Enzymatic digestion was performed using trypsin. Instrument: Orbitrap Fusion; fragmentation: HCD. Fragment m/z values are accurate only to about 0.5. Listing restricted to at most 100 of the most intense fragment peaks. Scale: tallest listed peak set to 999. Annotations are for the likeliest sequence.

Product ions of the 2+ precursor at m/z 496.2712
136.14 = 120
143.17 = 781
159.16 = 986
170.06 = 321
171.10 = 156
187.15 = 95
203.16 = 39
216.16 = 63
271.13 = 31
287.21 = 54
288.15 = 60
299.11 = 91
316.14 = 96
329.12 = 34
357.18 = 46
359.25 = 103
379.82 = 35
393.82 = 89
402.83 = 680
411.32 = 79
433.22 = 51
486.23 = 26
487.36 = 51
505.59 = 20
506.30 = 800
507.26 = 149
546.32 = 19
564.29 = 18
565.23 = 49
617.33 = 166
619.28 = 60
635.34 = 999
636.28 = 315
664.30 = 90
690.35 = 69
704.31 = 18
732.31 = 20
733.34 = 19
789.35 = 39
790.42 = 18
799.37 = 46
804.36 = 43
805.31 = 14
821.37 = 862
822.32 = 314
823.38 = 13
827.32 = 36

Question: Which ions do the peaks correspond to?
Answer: 203.16 (y2+), 359.25 (y3+), 506.30 (y4+), 635.34 (y5+), 821.37 (y6+), 411.32 (y6++), 171.10 (b2+), 357.18 (b3+), 486.23 (b4+), 789.35 (b6+), 617.33 (y5-H2O+), 804.36 (y6-NH3+), 143.17 (a2+), 329.12 (a3+), 487.36 (prec-H2O++), 159.16 (W immonium), 507.26 (y4+ iso1), 636.28 (y5+ iso1), 790.42 (b6+ iso1), 805.31 (y6-NH3+ iso1), 822.32 (y6+ iso1)

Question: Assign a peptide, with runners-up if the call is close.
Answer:
1) GLWEFRLA | 99%

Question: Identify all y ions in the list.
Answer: y2, y3, y4, y5 and y6.

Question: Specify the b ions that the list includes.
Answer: b2, b3, b4 and b6.